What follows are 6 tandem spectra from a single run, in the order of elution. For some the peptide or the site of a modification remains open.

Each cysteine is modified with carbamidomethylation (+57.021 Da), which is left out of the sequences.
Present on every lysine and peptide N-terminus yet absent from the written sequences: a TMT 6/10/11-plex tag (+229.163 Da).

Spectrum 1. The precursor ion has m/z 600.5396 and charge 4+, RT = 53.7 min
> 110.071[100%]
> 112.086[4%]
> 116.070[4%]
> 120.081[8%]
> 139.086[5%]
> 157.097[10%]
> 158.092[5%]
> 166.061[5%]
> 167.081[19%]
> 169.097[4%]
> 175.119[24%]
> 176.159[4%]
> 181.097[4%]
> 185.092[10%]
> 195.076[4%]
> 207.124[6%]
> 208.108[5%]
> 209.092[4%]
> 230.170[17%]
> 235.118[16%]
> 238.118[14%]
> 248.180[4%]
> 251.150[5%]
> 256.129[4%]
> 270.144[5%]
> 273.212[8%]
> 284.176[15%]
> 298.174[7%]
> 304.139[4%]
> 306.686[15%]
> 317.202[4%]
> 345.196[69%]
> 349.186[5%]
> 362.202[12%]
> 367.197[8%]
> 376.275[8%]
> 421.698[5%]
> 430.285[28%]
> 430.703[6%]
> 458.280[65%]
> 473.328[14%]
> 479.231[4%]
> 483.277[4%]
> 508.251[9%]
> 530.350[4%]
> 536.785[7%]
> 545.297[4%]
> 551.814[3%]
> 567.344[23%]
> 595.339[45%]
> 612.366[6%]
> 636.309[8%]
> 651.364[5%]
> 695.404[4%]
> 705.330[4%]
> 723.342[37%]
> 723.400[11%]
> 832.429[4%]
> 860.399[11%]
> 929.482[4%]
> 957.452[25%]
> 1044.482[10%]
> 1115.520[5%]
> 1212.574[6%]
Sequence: DLHQPSLS[+79.9663]PASPHSQGFER, more likely than not, 75%; alternatively DLHQPS[+79.9663]LSPASPHSQGFER, less likely, 20%
Explained peaks for the first candidate: 110.071 imm. H | 112.086 imm. R-NH3 | 120.081 imm. F | 157.097 internal PS-CO | 158.092 y1-NH3 | 167.081 internal PS-H2O | 169.097 internal PA | 175.119 y1 | 185.092 internal PS | 207.124 internal PH-CO | 230.170 intact tag | 235.118 internal PH | 238.118 internal PAS-H2O | 251.150 internal LH | 256.129 internal PAS | 298.174 b3++ | 317.202 a1 | 345.196 b1 | 362.202 b4++ | 421.698 y7-H2O++ | 430.285 a2 | 430.703 y7++ | 458.280 b2 | 479.231 y8++ | 508.251 y4 | 545.297 b8-H3PO4++ | 567.344 a3 | 595.339 b3 | 636.309 y5 | 695.404 a4 | 705.330 y6-H2O | 723.342 y6 | 723.400 b4 | 860.399 y7 | 957.452 y8 | 1044.482 y9 | 1115.520 y10 | 1212.574 y11

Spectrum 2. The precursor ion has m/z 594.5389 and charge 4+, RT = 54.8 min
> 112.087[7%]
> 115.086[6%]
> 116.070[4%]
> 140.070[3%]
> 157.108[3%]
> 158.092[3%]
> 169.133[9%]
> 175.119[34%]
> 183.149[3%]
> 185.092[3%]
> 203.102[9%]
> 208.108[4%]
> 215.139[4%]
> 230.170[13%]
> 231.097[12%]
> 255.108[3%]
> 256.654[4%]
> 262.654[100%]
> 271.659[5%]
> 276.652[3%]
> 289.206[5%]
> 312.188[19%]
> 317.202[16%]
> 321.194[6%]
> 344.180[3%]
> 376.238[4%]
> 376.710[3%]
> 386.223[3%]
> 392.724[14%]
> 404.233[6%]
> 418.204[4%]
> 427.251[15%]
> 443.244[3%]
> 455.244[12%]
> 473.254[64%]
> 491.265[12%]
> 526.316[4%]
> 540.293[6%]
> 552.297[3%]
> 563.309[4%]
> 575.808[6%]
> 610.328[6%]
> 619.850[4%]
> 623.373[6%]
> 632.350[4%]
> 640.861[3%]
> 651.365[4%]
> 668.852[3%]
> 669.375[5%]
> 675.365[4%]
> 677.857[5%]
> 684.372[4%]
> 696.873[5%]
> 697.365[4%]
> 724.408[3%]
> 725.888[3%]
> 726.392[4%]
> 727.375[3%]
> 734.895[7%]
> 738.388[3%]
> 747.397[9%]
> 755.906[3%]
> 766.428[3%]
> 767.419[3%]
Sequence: SSS[+79.9663]PVTELASRS[+79.9663]PIRQDR, more likely than not, 75%; alternatively SSS[+79.9663]PVTELAS[+79.9663]RSPIRQDR, less likely, 10%
Explained peaks for the first candidate: 112.087 imm. R-NH3 | 157.108 y1-H2O | 158.092 y1-NH3 | 175.119 y1 | 230.170 intact tag | 289.206 a1 | 317.202 b1 | 344.180 internal TEL | 376.238 a2 | 386.223 b2-H2O | 392.724 y6++ | 404.233 b2 | 418.204 y3 | 473.254 b3-H3PO4 | 610.328 internal PIRQD | 640.861 y11-H3PO4++ | 669.375 b5-H3PO4 | 755.906 y13-H3PO4++ | 766.428 y6-H2O | 767.419 y6-NH3

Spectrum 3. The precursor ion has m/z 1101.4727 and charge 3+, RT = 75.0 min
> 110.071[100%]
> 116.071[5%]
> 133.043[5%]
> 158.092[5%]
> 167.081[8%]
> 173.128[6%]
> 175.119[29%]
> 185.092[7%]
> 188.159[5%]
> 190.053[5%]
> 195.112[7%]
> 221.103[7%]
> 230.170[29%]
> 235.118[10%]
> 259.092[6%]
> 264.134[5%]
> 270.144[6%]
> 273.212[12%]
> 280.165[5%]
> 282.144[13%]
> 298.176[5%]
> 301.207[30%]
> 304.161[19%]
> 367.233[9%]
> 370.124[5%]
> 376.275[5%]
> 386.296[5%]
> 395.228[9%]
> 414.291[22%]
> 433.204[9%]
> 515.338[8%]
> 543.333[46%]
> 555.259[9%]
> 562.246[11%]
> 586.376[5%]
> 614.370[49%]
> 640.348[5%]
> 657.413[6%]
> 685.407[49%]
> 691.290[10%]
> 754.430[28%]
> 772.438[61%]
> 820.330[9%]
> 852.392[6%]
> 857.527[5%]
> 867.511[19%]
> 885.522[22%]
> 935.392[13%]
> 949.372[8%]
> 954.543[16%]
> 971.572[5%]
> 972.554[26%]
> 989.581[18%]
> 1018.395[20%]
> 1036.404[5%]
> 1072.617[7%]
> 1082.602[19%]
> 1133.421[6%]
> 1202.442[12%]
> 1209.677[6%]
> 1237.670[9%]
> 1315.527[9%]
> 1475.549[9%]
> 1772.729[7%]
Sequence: ALEAASLSQHPPSLCIS[+79.9663]DS[+79.9663]EEEEEER, more likely than not, 65%; alternatively ALEAASLSQHPPS[+79.9663]LCISDS[+79.9663]EEEEEER, less likely, 25%; alternatively ALEAASLSQHPPS[+79.9663]LCIS[+79.9663]DSEEEEEER, less likely, 5%
Explained peaks for the first candidate: 110.071 imm. H | 133.043 imm. C(cam) | 158.092 y1-NH3 | 167.081 internal PS-H2O | 175.119 y1 | 185.092 internal PS | 195.112 internal PP | 230.170 intact tag | 235.118 internal HP | 259.092 internal EE | 264.134 internal PPS-H2O | 273.212 a1 | 280.165 internal PSL-H2O | 282.144 internal PPS | 298.176 internal PSL | 301.207 b1 | 304.161 y2 | 386.296 a2 | 395.228 internal PPSL | 414.291 b2 | 433.204 y3 | 515.338 a3 | 543.333 b3 | 555.259 internal PPSLC | 562.246 y4 | 586.376 a4 | 614.370 b4 | 657.413 a5 | 685.407 b5 | 691.290 y5 | 754.430 b6-H2O | 772.438 b6 | 820.330 y6 | 857.527 a7 | 867.511 b7-H2O | 885.522 b7 | 949.372 y7 | 954.543 b8-H2O | 972.554 b8 | 1018.395 y8-H3PO4 | 1082.602 b9-H2O | 1133.421 y9-H3PO4 | 1209.677 a10 | 1237.670 b10

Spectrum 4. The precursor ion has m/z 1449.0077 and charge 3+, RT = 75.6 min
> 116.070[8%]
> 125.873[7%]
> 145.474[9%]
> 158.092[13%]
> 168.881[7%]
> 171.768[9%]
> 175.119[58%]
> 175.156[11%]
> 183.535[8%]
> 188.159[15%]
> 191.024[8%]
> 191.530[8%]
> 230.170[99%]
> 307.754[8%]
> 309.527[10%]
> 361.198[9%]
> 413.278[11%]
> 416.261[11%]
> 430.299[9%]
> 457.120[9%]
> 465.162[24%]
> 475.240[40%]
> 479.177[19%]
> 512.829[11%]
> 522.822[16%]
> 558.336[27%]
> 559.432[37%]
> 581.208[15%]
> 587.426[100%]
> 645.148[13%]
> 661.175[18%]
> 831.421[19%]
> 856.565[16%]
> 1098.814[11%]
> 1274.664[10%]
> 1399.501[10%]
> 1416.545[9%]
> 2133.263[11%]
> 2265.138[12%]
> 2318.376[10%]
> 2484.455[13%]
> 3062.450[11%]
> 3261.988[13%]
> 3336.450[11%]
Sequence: KPATPAEDDEDDDIDLFGS[+79.9663]DNEEEDKEAAQLR, about even, 55%; alternatively KPAT[+79.9663]PAEDDEDDDIDLFGSDNEEEDKEAAQLR, less likely, 5%
Explained peaks for the first candidate: 158.092 y1-NH3 | 175.119 y1 | 230.170 intact tag | 416.261 y3 | 512.829 b6++ | 522.822 y7++ | 558.336 y5 | 559.432 a1 | 587.426 b1 | 856.565 b4

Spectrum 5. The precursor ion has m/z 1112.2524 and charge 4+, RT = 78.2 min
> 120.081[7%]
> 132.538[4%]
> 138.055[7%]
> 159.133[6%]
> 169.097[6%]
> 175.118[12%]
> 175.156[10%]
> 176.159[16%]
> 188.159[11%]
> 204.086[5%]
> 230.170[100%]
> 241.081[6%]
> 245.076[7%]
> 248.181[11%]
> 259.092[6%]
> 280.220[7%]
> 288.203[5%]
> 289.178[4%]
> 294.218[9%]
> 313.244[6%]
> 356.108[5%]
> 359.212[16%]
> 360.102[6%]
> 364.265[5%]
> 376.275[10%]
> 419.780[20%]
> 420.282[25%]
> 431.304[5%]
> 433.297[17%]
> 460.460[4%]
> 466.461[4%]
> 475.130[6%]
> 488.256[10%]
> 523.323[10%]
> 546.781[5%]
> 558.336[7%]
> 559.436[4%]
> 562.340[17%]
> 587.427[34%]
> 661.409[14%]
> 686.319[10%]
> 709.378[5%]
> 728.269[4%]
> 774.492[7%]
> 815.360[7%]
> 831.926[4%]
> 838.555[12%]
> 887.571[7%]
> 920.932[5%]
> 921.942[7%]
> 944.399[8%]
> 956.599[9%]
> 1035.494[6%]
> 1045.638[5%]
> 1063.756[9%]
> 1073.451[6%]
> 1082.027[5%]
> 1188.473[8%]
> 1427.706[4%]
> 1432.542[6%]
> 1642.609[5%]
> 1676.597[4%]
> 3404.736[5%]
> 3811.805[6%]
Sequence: EES[+79.9663]EEEEDEDDEEEEEEEKEKS[+79.9663]LIVEGK, almost certain, 99%
Explained peaks: 230.170 intact tag | 359.212 b1 | 360.102 internal DED | 376.275 y1 | 433.297 y2 | 475.130 internal DEDD | 488.256 b2 | 562.340 y3 | 661.409 y4 | 686.319 b4-H3PO4 | 774.492 y5 | 815.360 b5-H3PO4 | 887.571 y6 | 944.399 b6-H3PO4 | 956.599 y7-H3PO4 | 1073.451 b7-H3PO4 | 1188.473 b8-H3PO4 | 1432.542 b10-H3PO4 | 1676.597 b12-H3PO4

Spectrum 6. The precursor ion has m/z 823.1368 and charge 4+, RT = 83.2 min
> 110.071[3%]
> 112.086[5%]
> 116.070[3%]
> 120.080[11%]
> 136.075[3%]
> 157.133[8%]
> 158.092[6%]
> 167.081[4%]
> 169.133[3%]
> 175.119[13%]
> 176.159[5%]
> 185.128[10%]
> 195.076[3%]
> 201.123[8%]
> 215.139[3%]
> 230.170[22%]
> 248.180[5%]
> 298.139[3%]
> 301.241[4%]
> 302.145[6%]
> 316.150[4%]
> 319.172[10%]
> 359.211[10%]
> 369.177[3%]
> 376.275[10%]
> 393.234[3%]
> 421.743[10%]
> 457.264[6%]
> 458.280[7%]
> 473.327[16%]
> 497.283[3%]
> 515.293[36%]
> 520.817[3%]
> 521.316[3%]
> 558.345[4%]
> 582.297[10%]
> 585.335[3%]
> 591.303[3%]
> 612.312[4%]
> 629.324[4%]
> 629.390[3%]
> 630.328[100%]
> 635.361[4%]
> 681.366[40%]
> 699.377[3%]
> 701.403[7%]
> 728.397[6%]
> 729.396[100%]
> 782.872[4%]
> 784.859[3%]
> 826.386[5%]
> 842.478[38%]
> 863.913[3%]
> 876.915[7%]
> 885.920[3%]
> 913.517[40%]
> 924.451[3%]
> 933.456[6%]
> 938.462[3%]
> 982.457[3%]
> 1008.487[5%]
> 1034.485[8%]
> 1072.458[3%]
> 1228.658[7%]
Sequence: EVGDVIALSDITS[+79.9663]SGAADRSQEPS[+79.9663]PVGSR, less likely, 25%; alternatively EVGDVIALSDIT[+79.9663]SSGAADRSQEPS[+79.9663]PVGSR, less likely, 25%; alternatively EVGDVIALSDITSS[+79.9663]GAADRSQEPS[+79.9663]PVGSR, less likely, 20%; alternatively EVGDVIALS[+79.9663]DITSSGAADRSQEPS[+79.9663]PVGSR, less likely, 15%
Explained peaks for the first candidate: 112.086 imm. R-NH3 | 157.133 internal IA-CO | 158.092 y1-NH3 | 175.119 y1 | 185.128 internal IA | 201.123 internal LS | 215.139 internal IT | 230.170 intact tag | 298.139 internal LSD-H2O | 302.145 y3-NH3 | 316.150 internal LSD | 319.172 y3 | 359.211 b1 | 458.280 b2 | 591.303 y11-H3PO4++ | 612.312 b4-H2O | 630.328 b4 | 681.366 y7-H3PO4 | 701.403 a5 | 729.396 b5 | 842.478 b6 | 913.517 b7 | 938.462 y9-H3PO4 | 1228.658 b10

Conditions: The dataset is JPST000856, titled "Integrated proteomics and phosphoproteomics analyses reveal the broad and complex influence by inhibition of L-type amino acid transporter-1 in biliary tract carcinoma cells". This sample is of Homo sapiens origin. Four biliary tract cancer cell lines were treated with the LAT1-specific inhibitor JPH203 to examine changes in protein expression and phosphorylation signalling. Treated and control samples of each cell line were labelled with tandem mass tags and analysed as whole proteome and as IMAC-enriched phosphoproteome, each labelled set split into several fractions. Experimental condition: strain: KKU-100; material: biliary tract cancer cells; extract: IMAC phosphopeptide enrichment. Proteolysis: trypsin. Spectra were acquired on Q Exactive.